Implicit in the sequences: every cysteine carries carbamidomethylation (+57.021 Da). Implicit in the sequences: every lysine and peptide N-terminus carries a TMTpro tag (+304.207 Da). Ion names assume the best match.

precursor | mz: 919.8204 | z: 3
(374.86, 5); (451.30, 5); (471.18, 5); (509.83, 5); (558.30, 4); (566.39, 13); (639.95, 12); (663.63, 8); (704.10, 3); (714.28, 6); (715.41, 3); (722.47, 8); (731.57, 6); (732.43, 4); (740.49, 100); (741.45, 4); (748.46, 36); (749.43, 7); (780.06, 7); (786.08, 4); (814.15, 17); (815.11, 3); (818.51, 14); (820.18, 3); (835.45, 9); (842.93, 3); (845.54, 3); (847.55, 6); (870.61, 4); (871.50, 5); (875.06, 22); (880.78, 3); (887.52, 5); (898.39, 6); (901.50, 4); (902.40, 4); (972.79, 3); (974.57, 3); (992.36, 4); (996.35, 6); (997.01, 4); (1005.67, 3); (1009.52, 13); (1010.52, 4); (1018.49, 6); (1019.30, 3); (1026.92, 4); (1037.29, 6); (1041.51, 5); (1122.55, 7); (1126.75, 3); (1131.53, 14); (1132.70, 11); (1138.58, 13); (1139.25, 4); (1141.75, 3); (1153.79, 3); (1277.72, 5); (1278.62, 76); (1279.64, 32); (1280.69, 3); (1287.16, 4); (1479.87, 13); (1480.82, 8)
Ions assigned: 451.30 y1; 748.46 y4; 835.45 y5; 1009.52 y7; 1122.55 y8; 1479.87 y11; 740.49 y11²⁺; 814.15 y12²⁺; 870.61 y13²⁺; 871.50 b5; 1018.49 b6; 1131.53 b7; 566.39 b7²⁺; 1278.62 b8; 639.95 b8²⁺; 818.51 b11²⁺; 875.06 b12²⁺; 1005.67 b15²⁺; 749.43 y4 13C; 1010.52 y7 13C; 1019.30 b6 13C; 1132.70 b7 13C; 1279.64 b8 13C; 1480.82 y11 13C
Best match: QMSYGFLFPPYLSSSPEAK
Chance of being right: 99%
Modified residues: only the fixed ones; Cleavages seen: 9 of 18; Protein: Autotaxin (ENPP2, Q13822); Residues: 675-693; Taxon: Homo sapiens; Neutral mass: 2756.439 Da; Stretches of unproven order: Q1-G5, P9-Y11, P16-A18

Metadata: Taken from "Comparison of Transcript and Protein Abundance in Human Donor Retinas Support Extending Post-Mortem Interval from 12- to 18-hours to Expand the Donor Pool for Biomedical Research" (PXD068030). The material is from Homo sapiens. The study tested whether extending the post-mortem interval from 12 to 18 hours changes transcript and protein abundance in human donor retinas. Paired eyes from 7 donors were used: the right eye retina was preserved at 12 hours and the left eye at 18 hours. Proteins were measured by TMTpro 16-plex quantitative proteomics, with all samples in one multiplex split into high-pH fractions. Experimental condition: material: retina (macular punch inferior to fovea); mixed in multiplex: post-mortem interval 12 h and 18 h, 7 donors; fraction: high pH fraction 35% acetonitrile. Enzyme: trypsin. MS2 spectra: CID, acquired on Orbitrap Eclipse. Low-resolution MS/MS; allow 0.5 m/z on fragment masses.